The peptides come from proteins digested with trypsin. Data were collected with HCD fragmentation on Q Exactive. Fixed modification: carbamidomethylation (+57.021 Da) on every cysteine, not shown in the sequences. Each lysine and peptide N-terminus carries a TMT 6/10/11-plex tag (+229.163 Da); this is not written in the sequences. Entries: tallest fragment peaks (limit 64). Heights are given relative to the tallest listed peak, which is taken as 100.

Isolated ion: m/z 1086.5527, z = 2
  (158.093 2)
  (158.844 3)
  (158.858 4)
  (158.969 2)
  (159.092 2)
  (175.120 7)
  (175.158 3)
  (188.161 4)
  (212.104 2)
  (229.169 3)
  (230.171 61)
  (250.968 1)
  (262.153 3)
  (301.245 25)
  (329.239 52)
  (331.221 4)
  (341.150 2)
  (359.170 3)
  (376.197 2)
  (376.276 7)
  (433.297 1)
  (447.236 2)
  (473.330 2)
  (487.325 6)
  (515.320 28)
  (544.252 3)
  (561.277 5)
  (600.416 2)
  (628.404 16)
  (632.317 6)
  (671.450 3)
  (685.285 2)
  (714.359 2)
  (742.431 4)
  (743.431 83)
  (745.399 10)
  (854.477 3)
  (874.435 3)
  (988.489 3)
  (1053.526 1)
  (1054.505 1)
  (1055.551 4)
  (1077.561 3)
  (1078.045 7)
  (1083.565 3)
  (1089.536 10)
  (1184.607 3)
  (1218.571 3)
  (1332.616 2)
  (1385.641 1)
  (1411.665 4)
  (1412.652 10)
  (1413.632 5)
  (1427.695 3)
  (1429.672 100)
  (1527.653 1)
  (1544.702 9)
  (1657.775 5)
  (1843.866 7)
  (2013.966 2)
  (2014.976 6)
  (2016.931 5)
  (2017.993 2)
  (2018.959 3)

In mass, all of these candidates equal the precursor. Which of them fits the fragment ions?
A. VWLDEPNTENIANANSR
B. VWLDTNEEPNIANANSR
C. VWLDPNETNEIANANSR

C, that is, VWLDPNETNEIANANSR.

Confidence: confident, 99%
Peak identities: y13 = 1429.672, b4 = 743.431, intact tag = 230.171, b1 = 329.239, b2 = 515.320, a1 = 301.245, b3 = 628.404, y7 = 745.399, y13-NH3 = 1412.652, y10 = 1089.536, y14 = 1544.702, y16 = 1843.866, y1 = 175.120, precursor-NH3++ = 1078.045, a2 = 487.325, y6 = 632.317, y15 = 1657.775, y5 = 561.277, y13-H2O = 1411.665, precursor-H2O++ = 1077.561, b8 = 1184.607, b10 = 1427.695, y5-NH3 = 544.252, y9 = 988.489, y2 = 262.153, b7 = 1083.565, y11 = 1218.571, y3-NH3 = 359.170, y8 = 874.435, internal PNE = 341.150, Imm-W = 159.092, y4 = 447.236, y12 = 1332.616, y3 = 376.197, internal PNETNE = 685.285, internal PN = 212.104, y1-NH3 = 158.093, a3 = 600.416, y14-NH3 = 1527.653